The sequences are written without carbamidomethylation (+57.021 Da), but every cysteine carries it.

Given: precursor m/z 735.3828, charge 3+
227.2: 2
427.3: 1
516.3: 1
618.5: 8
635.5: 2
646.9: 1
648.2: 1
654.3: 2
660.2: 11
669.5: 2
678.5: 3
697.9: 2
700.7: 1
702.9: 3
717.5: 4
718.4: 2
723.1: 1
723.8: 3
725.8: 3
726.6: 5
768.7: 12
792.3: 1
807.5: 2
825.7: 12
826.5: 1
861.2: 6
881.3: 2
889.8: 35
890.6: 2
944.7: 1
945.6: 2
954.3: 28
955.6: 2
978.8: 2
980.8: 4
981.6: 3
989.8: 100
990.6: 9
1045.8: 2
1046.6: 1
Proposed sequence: IIAEGANGPTTMGADKIFLER [90%]
Molecular formula: C96H158N26O31S
Monoisotopic mass: 2203.1307 Da
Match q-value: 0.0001
Peak labels:
y19^2 989.8
y17^2 889.8
y18^2 954.3
y14^2 768.7
y15^2 825.7
y19^3 660.2
y16^2 861.2
b8 726.6
y20^3 697.9
b2 227.2

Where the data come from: Origin (species): Magallana gigas. Conditions of this sample: material: gill mitochondria; extract: phosphoprotein-enriched mitochondrial proteins. Proteins were proteolysed with trypsin. Expect fragment mass errors of up to 0.5 m/z.